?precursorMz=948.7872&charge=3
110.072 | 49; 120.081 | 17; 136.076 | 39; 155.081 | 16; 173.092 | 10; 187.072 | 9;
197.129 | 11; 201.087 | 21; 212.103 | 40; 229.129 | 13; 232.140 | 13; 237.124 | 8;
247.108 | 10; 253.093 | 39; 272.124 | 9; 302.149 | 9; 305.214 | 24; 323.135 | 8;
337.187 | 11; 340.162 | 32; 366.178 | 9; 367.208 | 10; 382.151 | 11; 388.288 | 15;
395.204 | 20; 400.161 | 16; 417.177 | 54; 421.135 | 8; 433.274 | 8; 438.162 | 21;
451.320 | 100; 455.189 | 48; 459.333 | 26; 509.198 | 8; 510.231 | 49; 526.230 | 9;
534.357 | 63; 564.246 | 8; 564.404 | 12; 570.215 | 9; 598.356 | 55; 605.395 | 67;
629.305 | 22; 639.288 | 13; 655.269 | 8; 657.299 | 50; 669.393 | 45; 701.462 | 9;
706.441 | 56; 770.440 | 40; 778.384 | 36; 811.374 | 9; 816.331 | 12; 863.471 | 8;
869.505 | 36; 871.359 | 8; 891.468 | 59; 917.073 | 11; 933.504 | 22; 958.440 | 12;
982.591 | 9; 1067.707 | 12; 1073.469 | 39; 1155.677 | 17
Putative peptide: GSIHDFPGFDPNQDAEALYTAM[Oxidation]K[TMTpro] - 99%
Chemical formula: C120[13C]7H187N29[15N]2O41S
Calculated monoisotopic mass: 2843.3397 Da
Backbone bonds with an ion: 11 of 22
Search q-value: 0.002
Protein's organism: Homo sapiens
Measured neutral mass: 2843.340 Da
Fragment assignments: y1 at 451.320, y2 at 598.356, y3 at 669.393, y4 at 770.440, y5 at 933.504, b4 at 395.204, b5 at 510.231, b6 at 657.299, b8 at 811.374, b9 at 958.440, b10 at 1073.469, y2-CH4SO at 534.357, y3-CH4SO at 605.395, y4-CH4SO at 706.441, y5-CH4SO at 869.505, y6-CH4SO at 982.591, b6-H2O at 639.288, a4 at 367.208, a6 at 629.305, int AEA at 272.124, int FPG at 302.149, int PNQ at 340.162, int IHD at 366.178, int HDF at 400.161, int DFPG at 417.177, int DPNQ at 455.189, int PNQDA at 526.230, int PNQDAE at 655.269, Imm-H at 110.072, Imm-F at 120.081, Imm-Y at 136.076, tag ion at 305.214

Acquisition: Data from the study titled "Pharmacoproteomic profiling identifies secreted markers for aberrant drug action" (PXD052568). Taxonomy: Homo sapiens. The study profiled the effects of 46 drugs and 8 tool compounds with different levels of liver-injury concern on the secretome of HepaRG hepatocyte-like cells, using TMT-based proteomics. Intracellular thermal proteome profiling was used to link dysregulated mechanisms to extracellular markers. Recorded for this sample: strain: HepaRG. Peptides were produced with trypsin as the protease.